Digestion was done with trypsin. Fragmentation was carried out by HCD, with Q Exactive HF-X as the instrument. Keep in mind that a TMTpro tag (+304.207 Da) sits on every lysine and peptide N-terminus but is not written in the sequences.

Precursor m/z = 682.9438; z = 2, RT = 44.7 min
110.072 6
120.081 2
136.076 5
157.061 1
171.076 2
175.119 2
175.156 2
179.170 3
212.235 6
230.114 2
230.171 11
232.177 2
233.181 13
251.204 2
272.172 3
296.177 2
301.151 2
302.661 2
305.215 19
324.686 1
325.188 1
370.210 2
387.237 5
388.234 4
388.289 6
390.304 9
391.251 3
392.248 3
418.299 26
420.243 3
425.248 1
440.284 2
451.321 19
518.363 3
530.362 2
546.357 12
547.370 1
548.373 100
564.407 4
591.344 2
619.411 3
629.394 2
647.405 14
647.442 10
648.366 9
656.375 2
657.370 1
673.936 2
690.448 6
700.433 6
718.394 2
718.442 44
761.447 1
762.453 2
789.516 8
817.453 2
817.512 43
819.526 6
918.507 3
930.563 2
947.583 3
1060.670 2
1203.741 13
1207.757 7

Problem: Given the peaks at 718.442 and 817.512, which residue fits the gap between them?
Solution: Gap 99.070: valine (V), residue mass 99.068.

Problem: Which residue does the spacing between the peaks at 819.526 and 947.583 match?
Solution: For a gap of 128.057, the match is glutamine (Q), with residue mass 128.059.

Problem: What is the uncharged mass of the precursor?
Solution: 1363.873 Da. Working: subtract the proton mass 1.00728 from the m/z, then multiply by 2.

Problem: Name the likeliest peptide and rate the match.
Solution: LQTAVPK
Match probability: 0.99

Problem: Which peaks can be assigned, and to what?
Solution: y1+ (451.321), y2+ (548.373), y3+ (647.442), y5+ (819.526), y6+ (947.583), b1+ (418.299), b2+ (546.357), b3+ (647.405), b4+ (718.442), b5+ (817.512), y2-H2O+ (530.362), y6-NH3+ (930.563), b3-H2O+ (629.394), b4-H2O+ (700.433), a1+ (390.304), a2+ (518.363), a3+ (619.411), a4+ (690.448), a5+ (789.516), precursor-H2O++ (673.936), internal QT (230.114), internal QTA (301.151), whole tag (305.215)

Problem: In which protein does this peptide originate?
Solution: Caldesmon 1 (Cald1, E9QA15), residues 405 to 411.

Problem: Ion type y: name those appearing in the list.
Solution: y1, y2, y3, y5 and y6.

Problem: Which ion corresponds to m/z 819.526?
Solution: m/z 819.526 represents y5+, namely the last 5 residues (TAVPK), charge 1+.